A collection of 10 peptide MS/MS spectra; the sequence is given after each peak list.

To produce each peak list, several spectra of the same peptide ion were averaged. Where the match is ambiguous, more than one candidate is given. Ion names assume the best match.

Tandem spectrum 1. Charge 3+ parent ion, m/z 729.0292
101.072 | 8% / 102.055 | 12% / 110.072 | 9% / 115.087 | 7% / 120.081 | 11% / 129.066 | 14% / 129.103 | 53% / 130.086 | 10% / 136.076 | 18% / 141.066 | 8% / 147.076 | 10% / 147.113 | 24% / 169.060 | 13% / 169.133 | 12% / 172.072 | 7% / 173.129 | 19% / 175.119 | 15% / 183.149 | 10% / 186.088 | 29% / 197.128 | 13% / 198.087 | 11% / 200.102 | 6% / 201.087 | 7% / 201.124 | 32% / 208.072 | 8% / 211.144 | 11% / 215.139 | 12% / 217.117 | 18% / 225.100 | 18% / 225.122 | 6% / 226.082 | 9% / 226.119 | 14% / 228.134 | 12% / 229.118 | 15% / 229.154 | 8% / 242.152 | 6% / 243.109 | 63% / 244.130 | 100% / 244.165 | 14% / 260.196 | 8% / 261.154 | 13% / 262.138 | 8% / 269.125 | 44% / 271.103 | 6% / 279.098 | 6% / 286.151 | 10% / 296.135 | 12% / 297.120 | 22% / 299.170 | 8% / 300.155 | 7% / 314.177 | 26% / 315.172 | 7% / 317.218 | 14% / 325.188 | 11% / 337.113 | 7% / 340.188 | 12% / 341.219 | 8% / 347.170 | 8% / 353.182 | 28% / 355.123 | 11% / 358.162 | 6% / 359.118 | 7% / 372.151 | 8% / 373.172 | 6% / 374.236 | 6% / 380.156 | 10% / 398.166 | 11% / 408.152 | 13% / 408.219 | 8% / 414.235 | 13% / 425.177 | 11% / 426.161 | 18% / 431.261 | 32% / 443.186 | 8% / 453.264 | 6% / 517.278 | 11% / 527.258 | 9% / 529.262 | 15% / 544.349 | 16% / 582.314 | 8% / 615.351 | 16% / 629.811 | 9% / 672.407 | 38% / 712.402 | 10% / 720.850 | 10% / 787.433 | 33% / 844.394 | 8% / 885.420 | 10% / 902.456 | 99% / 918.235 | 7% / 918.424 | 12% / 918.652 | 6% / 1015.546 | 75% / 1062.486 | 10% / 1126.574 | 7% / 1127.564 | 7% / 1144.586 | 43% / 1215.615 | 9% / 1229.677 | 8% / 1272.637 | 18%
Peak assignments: y1 147.113, y2 260.196, y3 317.218, y4 431.261, y5 544.349, y7 672.407, y8 787.433, y9 902.456, y10 1015.546, y11 1144.586, y12 1215.615, y13 1272.637, b3 314.177, y1-H2O 129.103, y1-NH3 130.086, y4-NH3 414.235, y9-NH3 885.420, y11-H2O 1126.574, y11-NH3 1127.564, y15-H2O++ 720.850, int. GAI 242.152, int. AIN 299.170, int. EID 358.162, int. DDGA 359.118, Q immonium 101.072, E immonium 102.055
Top hit: ALEEQRAN[Deamidated]GAEIDDGAINGIK (very strong, 98%)
Theoretical neutral mass: 2184.0659 Da; Explained intensity: 37%; Protein: PTS system mannose-specific EIID component (manZ, P69805)

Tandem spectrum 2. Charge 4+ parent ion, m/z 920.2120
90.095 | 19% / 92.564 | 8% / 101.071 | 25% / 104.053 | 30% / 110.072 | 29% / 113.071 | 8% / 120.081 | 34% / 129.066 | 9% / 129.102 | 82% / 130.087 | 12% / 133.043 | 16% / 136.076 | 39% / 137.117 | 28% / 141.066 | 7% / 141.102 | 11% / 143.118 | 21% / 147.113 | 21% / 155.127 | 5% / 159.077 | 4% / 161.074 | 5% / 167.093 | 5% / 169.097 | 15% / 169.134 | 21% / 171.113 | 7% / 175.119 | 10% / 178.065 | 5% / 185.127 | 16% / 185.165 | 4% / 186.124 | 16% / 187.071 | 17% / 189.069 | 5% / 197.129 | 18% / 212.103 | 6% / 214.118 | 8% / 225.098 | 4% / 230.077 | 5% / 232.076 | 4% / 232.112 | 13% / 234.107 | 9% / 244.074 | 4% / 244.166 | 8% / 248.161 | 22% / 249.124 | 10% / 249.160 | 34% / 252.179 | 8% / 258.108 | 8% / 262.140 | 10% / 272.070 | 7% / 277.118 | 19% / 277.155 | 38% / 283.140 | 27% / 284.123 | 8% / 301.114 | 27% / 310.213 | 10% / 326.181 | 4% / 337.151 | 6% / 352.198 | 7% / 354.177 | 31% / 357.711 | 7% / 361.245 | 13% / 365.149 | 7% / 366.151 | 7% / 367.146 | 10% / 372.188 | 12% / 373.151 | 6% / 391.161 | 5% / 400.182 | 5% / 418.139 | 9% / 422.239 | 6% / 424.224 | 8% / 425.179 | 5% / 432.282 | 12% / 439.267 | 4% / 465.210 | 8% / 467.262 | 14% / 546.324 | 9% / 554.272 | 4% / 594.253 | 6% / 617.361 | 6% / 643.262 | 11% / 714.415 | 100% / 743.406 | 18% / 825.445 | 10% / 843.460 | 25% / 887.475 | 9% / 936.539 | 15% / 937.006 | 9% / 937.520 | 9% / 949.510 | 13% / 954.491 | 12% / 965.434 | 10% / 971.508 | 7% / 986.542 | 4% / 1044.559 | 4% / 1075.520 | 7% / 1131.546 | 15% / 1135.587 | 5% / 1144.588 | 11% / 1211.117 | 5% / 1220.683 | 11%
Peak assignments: y1 147.113, y2 248.161, y3 361.245, y4 432.282, y5 546.324, y6 617.361, y7 714.415, y7++ 357.711, y8 843.460, y9 971.508, y10 1131.546, b2 187.071, b3 301.114, b4 400.182, b16++ 887.475, b17++ 937.006, b18++ 986.542, b22++ 1144.588, y1-H2O 129.102, y1-NH3 130.087, y8-H2O 825.445, y9-NH3 954.491, b10-H2O 1075.520, b22-H2O++ 1135.587, a2 159.077, a4 372.188, int. PAN 283.140, int. PVI 310.213, int. PANA 354.177, int. C[Carbamidomethyl]QE 418.139, int. PANAL 467.262, Q immonium 101.071, M immonium 104.053, H immonium 110.072, C(cam) immonium 133.043, b17++ isotope 937.520
Top hit: AN[Deamidated]NVGELEKHKDKPVIVVDGSGMQC[Carbamidomethyl]QEPANALTK (strong, 90%); else ANN[Deamidated]VGELEKHKDKPVIVVDGSGMQC[Carbamidomethyl]QEPANALTK (very weak, 5%)
Theoretical neutral mass: 3676.8189 Da; Explained intensity: 49%; Protein: Uncharacterized protein YibN (yibN, P0AG27)

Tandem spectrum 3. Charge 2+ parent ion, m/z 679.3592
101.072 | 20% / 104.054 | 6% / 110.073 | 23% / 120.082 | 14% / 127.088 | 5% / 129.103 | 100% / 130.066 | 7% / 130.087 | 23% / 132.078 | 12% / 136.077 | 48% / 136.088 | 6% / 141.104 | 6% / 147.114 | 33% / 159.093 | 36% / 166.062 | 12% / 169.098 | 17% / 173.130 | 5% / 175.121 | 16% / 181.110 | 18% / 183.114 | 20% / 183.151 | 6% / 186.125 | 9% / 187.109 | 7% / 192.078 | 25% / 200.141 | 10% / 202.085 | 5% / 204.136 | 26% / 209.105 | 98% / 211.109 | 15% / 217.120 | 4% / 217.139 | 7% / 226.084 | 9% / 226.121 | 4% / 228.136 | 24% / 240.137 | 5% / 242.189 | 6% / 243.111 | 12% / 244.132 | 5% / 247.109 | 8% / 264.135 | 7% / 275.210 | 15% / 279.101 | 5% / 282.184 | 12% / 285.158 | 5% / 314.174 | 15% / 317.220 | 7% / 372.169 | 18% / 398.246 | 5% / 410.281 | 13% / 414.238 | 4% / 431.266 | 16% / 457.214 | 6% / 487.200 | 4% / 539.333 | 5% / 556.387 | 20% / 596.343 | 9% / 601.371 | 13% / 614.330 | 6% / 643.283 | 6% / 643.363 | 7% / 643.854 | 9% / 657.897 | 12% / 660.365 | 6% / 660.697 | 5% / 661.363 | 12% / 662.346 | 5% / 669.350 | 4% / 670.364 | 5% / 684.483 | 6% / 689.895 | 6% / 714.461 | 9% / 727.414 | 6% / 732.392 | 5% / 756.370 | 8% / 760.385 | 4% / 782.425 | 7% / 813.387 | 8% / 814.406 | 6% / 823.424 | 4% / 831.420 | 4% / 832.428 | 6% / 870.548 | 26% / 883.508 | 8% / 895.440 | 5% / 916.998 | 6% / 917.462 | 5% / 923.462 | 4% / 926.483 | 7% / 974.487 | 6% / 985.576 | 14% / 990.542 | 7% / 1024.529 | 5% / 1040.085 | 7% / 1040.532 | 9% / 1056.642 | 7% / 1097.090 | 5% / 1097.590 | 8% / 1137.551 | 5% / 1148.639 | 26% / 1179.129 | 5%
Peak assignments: y1 147.114, y2 204.136, y3 317.220, y12++ 643.854, b2 209.105, b3 372.169, b4 487.200, b6 643.283, b7 756.370, b8 813.387, b9 926.483, y1-H2O 129.103, y1-NH3 130.087, y2-H2O 186.125, y2-NH3 187.109, y4-H2O 414.238, b11-NH3 1137.551, a2 181.110, prec-H2O++ 670.364, H immonium 110.073, Y immonium 136.077
Top hit: AHYDGVLGIN[Deamidated]IGK (very strong, 99%)
Theoretical neutral mass: 1356.7038 Da; Explained intensity: 39%; Protein: Dihydroorotate dehydrogenase (quinone) (pyrD, P0A7E1)

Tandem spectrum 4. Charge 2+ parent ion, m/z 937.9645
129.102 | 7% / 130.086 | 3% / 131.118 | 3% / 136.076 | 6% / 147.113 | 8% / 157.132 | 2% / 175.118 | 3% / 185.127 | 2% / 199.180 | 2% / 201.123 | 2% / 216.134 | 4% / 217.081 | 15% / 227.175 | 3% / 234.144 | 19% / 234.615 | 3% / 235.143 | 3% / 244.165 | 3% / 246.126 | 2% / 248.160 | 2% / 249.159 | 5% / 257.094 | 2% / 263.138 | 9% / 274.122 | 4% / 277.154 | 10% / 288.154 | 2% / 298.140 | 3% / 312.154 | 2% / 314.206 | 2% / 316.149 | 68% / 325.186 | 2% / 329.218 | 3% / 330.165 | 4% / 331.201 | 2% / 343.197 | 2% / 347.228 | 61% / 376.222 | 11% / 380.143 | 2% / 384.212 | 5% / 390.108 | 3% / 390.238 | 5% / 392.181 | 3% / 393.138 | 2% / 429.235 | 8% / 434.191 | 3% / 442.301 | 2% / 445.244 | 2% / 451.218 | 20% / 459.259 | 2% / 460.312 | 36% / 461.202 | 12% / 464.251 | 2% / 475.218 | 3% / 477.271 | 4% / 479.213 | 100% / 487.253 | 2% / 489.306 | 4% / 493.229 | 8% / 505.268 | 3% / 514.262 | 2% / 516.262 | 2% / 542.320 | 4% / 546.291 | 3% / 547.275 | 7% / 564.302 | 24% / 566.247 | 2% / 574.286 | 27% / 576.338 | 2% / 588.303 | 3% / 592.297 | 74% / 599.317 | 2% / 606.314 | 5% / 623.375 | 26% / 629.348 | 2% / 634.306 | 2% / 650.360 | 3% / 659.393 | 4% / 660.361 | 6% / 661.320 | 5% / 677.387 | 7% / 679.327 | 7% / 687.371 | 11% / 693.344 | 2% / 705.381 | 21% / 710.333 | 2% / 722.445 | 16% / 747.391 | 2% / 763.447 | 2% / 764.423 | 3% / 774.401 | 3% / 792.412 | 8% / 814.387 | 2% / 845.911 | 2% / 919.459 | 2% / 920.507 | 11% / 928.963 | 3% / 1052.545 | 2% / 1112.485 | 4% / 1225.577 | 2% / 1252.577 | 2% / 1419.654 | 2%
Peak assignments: y1 147.113, y2 248.160, y4 514.262, y5 661.320, y9 1112.485, y10 1225.577, y12 1419.654, y12++ 710.333, y15++ 845.911, b2 185.127, b4 343.197, b7 650.360, b8 763.447, b15++ 814.387, y1-H2O 129.102, y1-NH3 130.086, b4-H2O 325.186, a2 157.132, prec-H2O++ 928.963
Top hit: ALGTIGHIGC[Carbamidomethyl]FSFHETK (strong, 90%)
Theoretical neutral mass: 1873.9145 Da; Explained intensity: 6%; Protein: dTDP-4-amino-4,6-dideoxygalactose transaminase (wecE, P27833)

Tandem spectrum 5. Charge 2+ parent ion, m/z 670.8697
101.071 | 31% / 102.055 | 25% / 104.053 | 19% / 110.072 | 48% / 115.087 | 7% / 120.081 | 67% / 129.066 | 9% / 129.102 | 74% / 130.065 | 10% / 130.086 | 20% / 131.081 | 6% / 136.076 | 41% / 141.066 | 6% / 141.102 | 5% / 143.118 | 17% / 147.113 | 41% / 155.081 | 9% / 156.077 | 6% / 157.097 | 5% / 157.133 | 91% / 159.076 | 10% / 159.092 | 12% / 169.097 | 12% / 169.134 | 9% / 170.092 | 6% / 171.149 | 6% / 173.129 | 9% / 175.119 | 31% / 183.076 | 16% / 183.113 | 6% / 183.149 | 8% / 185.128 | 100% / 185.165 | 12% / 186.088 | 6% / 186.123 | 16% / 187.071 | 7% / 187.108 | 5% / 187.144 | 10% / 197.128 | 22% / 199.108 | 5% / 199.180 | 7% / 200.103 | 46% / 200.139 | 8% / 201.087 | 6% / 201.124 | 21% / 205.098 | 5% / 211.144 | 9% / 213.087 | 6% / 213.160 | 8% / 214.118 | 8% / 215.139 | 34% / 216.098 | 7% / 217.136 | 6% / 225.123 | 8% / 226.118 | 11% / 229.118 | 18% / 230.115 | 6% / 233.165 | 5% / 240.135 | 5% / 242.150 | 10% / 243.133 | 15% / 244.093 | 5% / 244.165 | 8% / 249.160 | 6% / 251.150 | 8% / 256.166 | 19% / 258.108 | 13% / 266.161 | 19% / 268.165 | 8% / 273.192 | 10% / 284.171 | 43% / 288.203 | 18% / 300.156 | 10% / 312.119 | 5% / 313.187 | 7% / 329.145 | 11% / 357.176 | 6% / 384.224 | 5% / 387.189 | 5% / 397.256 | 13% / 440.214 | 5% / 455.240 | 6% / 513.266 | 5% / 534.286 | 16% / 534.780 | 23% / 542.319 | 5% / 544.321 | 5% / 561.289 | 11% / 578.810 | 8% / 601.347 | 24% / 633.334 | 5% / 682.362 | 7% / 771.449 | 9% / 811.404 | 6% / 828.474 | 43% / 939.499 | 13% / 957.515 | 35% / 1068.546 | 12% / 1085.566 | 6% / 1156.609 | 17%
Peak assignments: y1 147.113, y2 284.171, y3 397.256, y4 544.321, y5 601.347, y7 771.449, y8 828.474, y9 957.515, y10 1085.566, y11 1156.609, y11++ 578.810, b2 185.128, b3 256.166, b4 384.224, b5 513.266, y1-H2O 129.102, y1-NH3 130.086, y2-H2O 266.161, y9-H2O 939.499, y10-NH3 1068.546, y10-H2O++ 534.286, y10-NH3++ 534.780, a2 157.133, int. EG-CO 159.076, int. EG 187.071, int. AQ 200.103, int. GF 205.098, int. QE-CO 230.115, int. EGG 244.093, int. IH 251.150, int. QE 258.108, int. LAQ 313.187, int. AQE 329.145, int. EGGI 357.176, int. GFIH 455.240, Q immonium 101.071, E immonium 102.055, H immonium 110.072, F immonium 120.081
Top hit: ALAQEGGIGFIHK (very strong, 99%)
Theoretical neutral mass: 1339.7248 Da; Explained intensity: 60%; Protein: Inosine-5'-monophosphate dehydrogenase (guaB, P0ADG7)

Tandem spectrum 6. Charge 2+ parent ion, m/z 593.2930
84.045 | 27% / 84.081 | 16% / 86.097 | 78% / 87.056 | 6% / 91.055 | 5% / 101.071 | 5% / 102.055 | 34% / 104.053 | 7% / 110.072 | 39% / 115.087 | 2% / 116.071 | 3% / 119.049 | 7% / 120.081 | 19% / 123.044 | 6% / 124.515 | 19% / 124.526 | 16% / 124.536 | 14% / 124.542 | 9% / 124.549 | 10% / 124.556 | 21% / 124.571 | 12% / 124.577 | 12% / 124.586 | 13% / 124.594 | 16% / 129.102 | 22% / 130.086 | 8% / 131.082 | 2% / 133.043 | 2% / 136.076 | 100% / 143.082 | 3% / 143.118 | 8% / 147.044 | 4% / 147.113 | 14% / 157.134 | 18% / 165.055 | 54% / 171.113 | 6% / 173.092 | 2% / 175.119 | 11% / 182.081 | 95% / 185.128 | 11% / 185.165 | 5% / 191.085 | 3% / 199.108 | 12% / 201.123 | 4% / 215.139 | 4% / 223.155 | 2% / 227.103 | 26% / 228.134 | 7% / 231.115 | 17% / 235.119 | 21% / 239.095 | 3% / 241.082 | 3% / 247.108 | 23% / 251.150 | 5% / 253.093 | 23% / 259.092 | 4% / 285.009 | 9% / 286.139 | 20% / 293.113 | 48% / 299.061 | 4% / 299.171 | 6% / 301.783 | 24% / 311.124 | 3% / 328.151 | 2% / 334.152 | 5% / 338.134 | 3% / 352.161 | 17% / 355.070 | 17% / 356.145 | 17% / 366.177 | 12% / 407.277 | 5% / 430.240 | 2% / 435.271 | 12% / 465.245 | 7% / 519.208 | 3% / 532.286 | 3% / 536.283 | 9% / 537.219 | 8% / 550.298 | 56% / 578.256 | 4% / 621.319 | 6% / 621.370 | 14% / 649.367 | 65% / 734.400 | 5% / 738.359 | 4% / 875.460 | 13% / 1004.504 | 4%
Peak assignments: y1 182.081, y2 311.124, y4 537.219, b2 185.128, b4 435.271, b5 550.298, b6 649.367, b8 875.460, b9 1004.504, y2-H2O 293.113, y4-H2O 519.208, b5-H2O 532.286, a2 157.134, a4 407.277, a6 621.370, int. PE-CO 199.108, int. IH-CO 223.155, int. PE 227.103, int. EE-H2O 241.082, int. IH 251.150, int. HD 253.093, int. EE 259.092, int. PEE-H2O 338.134, int. HDV 352.161, int. PEE 356.145, int. IHD 366.177, int. IHDV 465.245, E-H2O immonium 84.045, L/I immonium 86.097, E immonium 102.055, H immonium 110.072, Y immonium 136.076
Top hit: ALIHDVPEEY (very strong, 99%)
Theoretical neutral mass: 1184.5714 Da; Explained intensity: 58%; Protein: D-alanyl-D-alanine carboxypeptidase DacC (dacC, P08506)

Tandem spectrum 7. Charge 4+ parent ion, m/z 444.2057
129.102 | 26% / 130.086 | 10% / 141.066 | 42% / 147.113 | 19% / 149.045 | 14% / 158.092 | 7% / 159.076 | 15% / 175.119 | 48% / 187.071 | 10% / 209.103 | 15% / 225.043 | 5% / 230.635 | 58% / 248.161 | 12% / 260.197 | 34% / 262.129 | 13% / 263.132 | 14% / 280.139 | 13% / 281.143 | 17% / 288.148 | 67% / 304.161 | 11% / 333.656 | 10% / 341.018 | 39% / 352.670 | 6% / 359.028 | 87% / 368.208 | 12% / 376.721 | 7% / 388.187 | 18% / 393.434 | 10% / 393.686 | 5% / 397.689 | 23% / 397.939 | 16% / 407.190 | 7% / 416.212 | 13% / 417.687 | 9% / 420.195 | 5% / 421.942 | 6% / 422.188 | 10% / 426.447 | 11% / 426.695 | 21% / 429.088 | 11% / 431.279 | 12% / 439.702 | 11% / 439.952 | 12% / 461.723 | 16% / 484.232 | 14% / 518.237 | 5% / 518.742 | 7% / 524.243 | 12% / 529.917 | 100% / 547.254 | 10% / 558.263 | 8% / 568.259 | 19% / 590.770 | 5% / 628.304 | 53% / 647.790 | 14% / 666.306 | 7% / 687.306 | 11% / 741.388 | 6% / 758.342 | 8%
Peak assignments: y1 175.119, y2 304.161, y3++ 230.635, y4++ 288.148, y5++ 352.670, y6++ 388.187, y7++ 461.723, y8++ 518.742, y9++ 547.254, y10++ 590.770, y12++ 647.790, y13+++ 484.232, y14+++ 529.917, y14++++ 397.689, y15+++ 568.259, y15++++ 426.447, b2 187.071, y1-NH3 158.092, y4-NH3 558.263, y5-NH3 687.306, y6-NH3 758.342, b9-H2O++ 417.687, a2 159.076, prec-H2O++++ 439.702, prec-NH3++++ 439.952, y14++++ isotope 397.939, y15++++ isotope 426.695
Top hit: AN[Deamidated]HRGGSGNFAEDRER (very strong, 99%)
Theoretical neutral mass: 1772.7939 Da; Explained intensity: 50%; Protein: Uncharacterized protein YmdF (ymdF, P56614)

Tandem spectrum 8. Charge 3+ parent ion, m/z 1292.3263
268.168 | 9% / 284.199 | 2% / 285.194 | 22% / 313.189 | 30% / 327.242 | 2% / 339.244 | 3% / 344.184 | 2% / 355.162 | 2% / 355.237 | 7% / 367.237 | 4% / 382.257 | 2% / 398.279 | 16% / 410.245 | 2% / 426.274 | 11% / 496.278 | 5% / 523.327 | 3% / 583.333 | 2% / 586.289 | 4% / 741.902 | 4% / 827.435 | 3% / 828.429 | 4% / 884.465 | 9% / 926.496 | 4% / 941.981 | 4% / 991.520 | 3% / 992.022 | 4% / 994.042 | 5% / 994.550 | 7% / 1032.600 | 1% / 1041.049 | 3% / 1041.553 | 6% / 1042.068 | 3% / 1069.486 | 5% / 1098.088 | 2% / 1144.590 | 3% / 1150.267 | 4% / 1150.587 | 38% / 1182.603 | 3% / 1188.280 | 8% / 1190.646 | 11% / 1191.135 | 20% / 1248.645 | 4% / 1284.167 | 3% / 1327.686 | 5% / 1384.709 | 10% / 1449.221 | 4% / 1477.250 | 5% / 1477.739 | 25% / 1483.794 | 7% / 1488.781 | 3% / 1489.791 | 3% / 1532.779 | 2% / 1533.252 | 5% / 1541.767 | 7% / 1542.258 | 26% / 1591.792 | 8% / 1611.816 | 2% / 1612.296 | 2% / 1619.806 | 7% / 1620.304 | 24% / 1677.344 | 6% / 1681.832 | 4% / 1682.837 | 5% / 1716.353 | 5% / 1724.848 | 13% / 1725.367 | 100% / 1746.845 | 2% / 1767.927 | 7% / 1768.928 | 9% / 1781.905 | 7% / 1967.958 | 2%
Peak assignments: y9++ 586.289, y12++ 741.902, y15 1767.927, y15++ 884.465, y16++ 941.981, y17++ 991.520, y18++ 1041.049, y20++ 1190.646, y24++ 1384.709, y25++ 1449.221, y26++ 1477.739, y27++ 1542.258, y28++ 1591.792, y29++ 1620.304, y31++ 1725.367, y32++ 1781.905, b4 313.189, b5 426.274, b6 523.327, b17 1681.832, y27-H2O++ 1533.252, y31-H2O++ 1716.353, a4 285.194, a5 398.279, int. PLG 268.168, int. GLL 284.199, int. AGLL 355.237, int. PLGV 367.237, int. PLGVE 496.278, y17++ isotope 992.022, y18++ isotope 1041.553, y18++ 2nd isotope 1042.068, y20++ isotope 1191.135, b17 isotope 1682.837, y15 isotope 1768.928
Top hit: AAGLLPLGVEGEN[Deamidated]SADWIVVDLGDVIVHVMQEESRR (strong, 90%)
Theoretical neutral mass: 3873.9571 Da; Explained intensity: 71%; Protein: Ribosomal silencing factor RsfS (rsfS, P0AAT6)

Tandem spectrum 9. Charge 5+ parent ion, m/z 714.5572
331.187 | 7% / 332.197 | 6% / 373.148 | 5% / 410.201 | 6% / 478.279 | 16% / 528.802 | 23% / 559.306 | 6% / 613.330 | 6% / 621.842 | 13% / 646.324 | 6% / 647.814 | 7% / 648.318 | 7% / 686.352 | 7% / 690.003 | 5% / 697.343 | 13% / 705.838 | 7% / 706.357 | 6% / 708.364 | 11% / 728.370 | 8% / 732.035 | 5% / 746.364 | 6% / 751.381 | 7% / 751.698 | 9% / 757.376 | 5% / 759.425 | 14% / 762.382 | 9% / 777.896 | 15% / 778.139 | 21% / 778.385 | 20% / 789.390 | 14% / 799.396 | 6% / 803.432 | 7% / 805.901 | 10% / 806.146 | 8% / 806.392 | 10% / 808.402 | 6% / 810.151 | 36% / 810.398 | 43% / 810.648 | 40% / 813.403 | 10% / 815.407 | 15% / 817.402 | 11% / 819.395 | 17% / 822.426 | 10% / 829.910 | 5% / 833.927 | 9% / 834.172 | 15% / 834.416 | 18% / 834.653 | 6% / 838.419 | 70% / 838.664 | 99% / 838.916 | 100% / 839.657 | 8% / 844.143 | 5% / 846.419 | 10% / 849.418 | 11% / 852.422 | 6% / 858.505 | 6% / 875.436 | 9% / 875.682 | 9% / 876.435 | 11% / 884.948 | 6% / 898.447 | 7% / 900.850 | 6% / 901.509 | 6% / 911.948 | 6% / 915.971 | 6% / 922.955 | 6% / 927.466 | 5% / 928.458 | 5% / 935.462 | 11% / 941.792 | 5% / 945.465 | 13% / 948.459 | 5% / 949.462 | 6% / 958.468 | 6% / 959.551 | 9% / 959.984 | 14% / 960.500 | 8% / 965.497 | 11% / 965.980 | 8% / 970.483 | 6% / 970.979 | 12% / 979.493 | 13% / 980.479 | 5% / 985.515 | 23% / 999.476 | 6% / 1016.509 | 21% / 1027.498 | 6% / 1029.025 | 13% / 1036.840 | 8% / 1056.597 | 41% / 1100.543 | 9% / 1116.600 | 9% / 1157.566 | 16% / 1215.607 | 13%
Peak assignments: y4 478.279, y6 728.370, y7 815.407, y8 928.458, y9 985.515, y10 1100.543, y11 1157.566, y12++ 647.814, y13++ 697.343, y18+++ 690.003, y27+++ 1036.840, y28^5 648.318, b3 332.197, b13++ 751.381, b14++ 808.402, b16++ 959.984, y15-NH3++ 817.402, b14-H2O++ 799.396, b16++ isotope 960.500
Top hit: AFLEGRLTQEQLDNFRQEVHGN[Deamidated]GLSSYPHPK (strong, 90%)
Theoretical neutral mass: 3567.7495 Da; Explained intensity: 15%; Protein: Pyruvate dehydrogenase E1 component (aceE, P0AFG8)

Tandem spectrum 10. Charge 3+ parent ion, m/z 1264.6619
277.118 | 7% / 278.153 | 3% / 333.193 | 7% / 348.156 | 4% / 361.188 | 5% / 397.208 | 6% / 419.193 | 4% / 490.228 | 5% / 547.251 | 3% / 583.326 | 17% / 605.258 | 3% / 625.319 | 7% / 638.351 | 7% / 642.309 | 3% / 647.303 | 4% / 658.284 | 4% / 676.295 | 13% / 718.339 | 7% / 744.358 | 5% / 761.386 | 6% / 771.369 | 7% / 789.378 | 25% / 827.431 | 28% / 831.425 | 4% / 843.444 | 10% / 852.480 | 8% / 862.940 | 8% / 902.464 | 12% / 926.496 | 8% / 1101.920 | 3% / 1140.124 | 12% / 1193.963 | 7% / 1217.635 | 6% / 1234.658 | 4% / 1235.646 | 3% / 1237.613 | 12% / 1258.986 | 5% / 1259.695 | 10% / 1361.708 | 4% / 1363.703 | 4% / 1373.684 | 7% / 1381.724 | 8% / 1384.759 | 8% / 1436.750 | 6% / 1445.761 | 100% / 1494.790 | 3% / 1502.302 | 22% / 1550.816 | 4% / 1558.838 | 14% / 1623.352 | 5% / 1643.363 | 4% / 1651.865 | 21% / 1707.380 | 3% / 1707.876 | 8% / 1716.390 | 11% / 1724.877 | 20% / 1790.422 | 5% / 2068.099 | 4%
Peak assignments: y2 278.153, y11 1234.658, y12 1363.703, y15 1724.877, y15++ 862.940, y20++ 1140.124, y24++ 1361.708, y26++ 1445.761, y27++ 1502.302, y28++ 1558.838, y29++ 1623.352, y30++ 1651.865, y31++ 1716.390, b4 361.188, b5 490.228, b6 547.251, b7 676.295, b8 789.378, b9 902.464, b20 2068.099, b32++ 1707.380, y11-NH3 1217.635, y15-NH3 1707.876, y26-H2O++ 1436.750, y30-NH3++ 1643.363, b7-H2O 658.284, b8-H2O 771.369, b14-NH3 1381.724, a4 333.193, a8 761.386, prec-NH3+++ 1258.986, int. FE 277.118, int. AFE 348.156, int. AAFE 419.193, y11 isotope 1235.646
Top hit: AAAFEGELIPASQIDRLATLPTYEEAIARLMATMK (strong, 90%)
Theoretical neutral mass: 3790.9638 Da; Explained intensity: 68%; Protein: Large ribosomal subunit protein uL10 (rplJ, P0A7J3)

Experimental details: Sample from Escherichia coli. How were the ions fragmented? By HCD.